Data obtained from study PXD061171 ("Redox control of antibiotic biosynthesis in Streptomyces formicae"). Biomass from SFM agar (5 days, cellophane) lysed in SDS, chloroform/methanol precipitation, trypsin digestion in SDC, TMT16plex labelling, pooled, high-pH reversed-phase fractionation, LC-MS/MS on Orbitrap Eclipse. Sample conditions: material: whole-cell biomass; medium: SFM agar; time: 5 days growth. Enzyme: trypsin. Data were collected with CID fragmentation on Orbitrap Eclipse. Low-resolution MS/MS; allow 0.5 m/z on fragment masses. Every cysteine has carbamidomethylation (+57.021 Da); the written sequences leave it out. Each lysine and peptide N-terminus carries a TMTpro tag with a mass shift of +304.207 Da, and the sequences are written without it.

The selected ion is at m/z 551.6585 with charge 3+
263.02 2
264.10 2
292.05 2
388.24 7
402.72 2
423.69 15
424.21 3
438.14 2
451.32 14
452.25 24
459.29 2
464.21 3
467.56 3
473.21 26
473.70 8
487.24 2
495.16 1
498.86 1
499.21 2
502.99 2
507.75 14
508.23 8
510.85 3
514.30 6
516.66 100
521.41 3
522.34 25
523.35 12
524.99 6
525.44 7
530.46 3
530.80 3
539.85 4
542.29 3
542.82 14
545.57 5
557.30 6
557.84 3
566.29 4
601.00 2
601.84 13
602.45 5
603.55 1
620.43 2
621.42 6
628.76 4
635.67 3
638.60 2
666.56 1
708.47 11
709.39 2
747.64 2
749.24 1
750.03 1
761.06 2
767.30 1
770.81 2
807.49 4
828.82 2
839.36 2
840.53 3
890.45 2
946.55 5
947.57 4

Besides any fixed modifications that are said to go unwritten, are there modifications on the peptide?
No, there is none to report.

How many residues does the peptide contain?
10 residues long.

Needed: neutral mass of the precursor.
In daltons, 1651.954, from (m/z − 1.00728) × 3.

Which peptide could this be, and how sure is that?
FADHAVSVAK
Conf.: 99%

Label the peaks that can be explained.
- b4²⁺, 388.24
- b5²⁺, 423.69
- y1, 451.32
- b1, 452.25
- b6²⁺, 473.21
- b7-H2O²⁺, 507.75
- b7²⁺, 516.66
- y2, 522.34
- b9²⁺ or y9²⁺, 601.84
- y3, 621.42
- y4, 708.47
- y4 iso1, 709.39
- y5, 807.49

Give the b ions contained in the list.
b1, b4, b5, b6 and b7.

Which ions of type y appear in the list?
y1, y2, y3, y4 and y5.